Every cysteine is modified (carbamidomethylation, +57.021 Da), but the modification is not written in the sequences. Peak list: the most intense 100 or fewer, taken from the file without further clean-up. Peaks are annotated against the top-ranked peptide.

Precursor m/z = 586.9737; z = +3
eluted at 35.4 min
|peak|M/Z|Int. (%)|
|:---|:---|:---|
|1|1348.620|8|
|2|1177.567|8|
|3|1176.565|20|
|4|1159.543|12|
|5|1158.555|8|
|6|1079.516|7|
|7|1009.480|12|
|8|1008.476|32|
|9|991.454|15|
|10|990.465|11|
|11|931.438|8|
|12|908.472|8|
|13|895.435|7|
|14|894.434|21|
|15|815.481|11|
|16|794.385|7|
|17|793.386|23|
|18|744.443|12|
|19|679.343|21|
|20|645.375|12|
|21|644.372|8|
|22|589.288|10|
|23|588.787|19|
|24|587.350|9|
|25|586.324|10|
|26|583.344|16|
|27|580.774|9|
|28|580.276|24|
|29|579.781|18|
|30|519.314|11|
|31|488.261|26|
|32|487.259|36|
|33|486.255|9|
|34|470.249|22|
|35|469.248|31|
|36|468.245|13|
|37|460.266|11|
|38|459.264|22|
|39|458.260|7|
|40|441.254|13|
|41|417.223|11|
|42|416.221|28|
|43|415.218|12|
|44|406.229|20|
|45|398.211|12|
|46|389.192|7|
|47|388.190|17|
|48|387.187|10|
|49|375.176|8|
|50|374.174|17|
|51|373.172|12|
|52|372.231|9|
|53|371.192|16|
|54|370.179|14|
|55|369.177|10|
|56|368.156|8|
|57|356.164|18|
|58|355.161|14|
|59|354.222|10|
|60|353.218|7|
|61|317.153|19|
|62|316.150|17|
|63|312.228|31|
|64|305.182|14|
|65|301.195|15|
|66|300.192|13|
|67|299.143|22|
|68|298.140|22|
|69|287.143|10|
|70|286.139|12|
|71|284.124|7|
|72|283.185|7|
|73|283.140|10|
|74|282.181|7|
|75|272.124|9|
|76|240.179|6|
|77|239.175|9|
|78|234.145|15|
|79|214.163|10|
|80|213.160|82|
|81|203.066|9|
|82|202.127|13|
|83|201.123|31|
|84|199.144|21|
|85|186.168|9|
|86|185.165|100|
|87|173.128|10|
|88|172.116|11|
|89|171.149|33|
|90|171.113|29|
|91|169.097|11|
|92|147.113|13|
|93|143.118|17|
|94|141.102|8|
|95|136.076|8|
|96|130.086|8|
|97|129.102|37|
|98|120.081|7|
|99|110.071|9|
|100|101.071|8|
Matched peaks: 147.11 [y_1]; 234.15 [y_2]; 305.18 [y_3]; 406.23 [y_4]; 519.31 [y_5]; 679.34 [y_6]; 793.39 [y_7]; 894.43 [y_8]; 1008.48 [y_9]; 1079.52 [y_10]; 1176.57 [y_11]; 588.79 [y_11(2+)]; 1348.62 [y_13]; 213.16 [b_2]; 312.23 [b_3]; 583.34 [b_6]; 129.10 [y_1-H2O]; 130.09 [y_1-NH3]; 388.19 [y_7-H2O(2+)]; 990.47 [y_9-H2O]; 991.45 [y_9-NH3]; 1158.56 [y_11-H2O]; 1159.54 [y_11-NH3]; 579.78 [y_11-H2O(2+)]; 580.28 [y_11-NH3(2+)]; 185.17 [a_2]; 141.10 [int PA-CO]; 169.10 [int PA]; 171.15 [int VV-CO]; 199.14 [int VV]; 272.12 [int VGN(+0.98)]; 283.14 [int PAN]; 284.12 [int N(+0.98)PA]; 369.18 [int VGN(+0.98)P]; 371.19 [int VVGN(+0.98)]; 186.17 [a_2 13C]; 214.16 [b_2 13C]; 580.77 [y_11-NH3(2+) 13C]; 589.29 [y_11(2+) 13C]; 794.39 [y_7 13C]; 895.44 [y_8 13C]; 1009.48 [y_9 13C]; 1177.57 [y_11 13C]
Peptide matches:
1. VIVVGN(+0.98)PANTNCLTASK - 95%
PTMs: deamidation on N6
Monoisotopic mass: 1757.8982 Da
Error: +0.6 ppm
Share of listed intensity explained: 51%
Bonds covered: 14 of 16
Protein match: Malate dehydrogenase, cytoplasmic (MDH1, P40925)
Location: 126-142
Measured neutral mass: 1757.899 Da
Order not shown by the fragments: V1-I2, G5-N6

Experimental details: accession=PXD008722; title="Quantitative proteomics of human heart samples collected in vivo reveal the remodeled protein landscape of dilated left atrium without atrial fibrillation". organism=Homo sapiens. Proteolysis: trypsin. Data were collected with HCD fragmentation on Q Exactive.